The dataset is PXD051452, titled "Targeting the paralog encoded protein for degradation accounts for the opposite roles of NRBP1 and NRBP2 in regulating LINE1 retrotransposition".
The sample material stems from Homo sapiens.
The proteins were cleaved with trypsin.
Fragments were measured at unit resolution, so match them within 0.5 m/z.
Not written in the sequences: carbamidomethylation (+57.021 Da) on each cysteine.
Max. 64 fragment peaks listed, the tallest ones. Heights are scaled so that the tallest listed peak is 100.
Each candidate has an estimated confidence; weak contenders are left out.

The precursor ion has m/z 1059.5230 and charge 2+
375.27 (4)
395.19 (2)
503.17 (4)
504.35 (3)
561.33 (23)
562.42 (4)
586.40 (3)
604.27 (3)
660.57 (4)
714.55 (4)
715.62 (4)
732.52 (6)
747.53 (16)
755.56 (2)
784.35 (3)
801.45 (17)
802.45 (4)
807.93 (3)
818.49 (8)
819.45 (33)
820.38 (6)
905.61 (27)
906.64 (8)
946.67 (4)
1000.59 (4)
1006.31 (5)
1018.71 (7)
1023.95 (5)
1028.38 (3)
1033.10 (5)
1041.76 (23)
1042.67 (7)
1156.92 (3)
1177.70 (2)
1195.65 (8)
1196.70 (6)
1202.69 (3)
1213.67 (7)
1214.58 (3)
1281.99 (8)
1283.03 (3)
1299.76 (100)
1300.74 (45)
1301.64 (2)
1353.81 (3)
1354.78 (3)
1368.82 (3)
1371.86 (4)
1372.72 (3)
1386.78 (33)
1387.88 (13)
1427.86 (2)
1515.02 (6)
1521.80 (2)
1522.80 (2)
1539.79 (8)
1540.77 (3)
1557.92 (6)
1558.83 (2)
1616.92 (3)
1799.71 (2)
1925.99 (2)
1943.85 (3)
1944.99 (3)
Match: unknown
Measured neutral mass: 2117.031 Da